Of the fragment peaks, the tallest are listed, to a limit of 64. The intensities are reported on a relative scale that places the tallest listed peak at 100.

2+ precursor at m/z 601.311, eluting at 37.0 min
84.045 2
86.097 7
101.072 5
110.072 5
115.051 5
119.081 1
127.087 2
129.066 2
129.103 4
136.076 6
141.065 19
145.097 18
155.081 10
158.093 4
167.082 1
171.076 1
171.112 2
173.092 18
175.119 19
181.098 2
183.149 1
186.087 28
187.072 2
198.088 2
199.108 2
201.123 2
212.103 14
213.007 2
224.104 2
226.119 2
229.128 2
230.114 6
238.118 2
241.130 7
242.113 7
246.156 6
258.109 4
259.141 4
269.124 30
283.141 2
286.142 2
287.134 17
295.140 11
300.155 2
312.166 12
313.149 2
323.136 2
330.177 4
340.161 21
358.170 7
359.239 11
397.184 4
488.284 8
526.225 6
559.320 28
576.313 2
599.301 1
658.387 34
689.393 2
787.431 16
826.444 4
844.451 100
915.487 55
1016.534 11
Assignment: GGATAGEVAELAR [0.99]
Modified residues: none
Precursor neutral mass: 1200.607 Da
Residues the ladder does not order: none
Labelled peaks: y8 at 844.451, y9 at 915.487, y6 at 658.387, b4-H2O at 269.124, b3 at 186.087, y5 at 559.320, b5-H2O at 340.161, y1 at 175.119, int(AT) at 173.092, int(AT-CO) at 145.097, b4 at 287.134, y7 at 787.431, int(GAT-H2O) at 212.103, y3 at 359.239, y10 at 1016.534, int(AT-H2O) at 155.081, y4 at 488.284, b5 at 358.170, L/I immonium at 86.097, int(GAT) at 230.114, b7-H2O at 526.225, y2 at 246.156, b2 at 115.051, int(GA-CO) at 101.072, b6-H2O at 397.184, y8-H2O at 826.444, a3 at 158.093, a4 at 259.141, int(AGE) at 258.109, a5 at 330.177, y2-NH3 at 229.128, int(GE) at 187.072, int(VA) at 171.112, int(EVA) at 300.155, int(GEV) at 286.142, int(GA) at 129.066, E-H2O immonium at 84.045

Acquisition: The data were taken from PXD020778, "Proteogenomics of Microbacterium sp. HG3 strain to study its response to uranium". The sample derives from Microbacterium sp. Recorded for this sample: strain: HG3. Protease for the digest: trypsin. Tandem mass spectra were obtained on Q Exactive HF.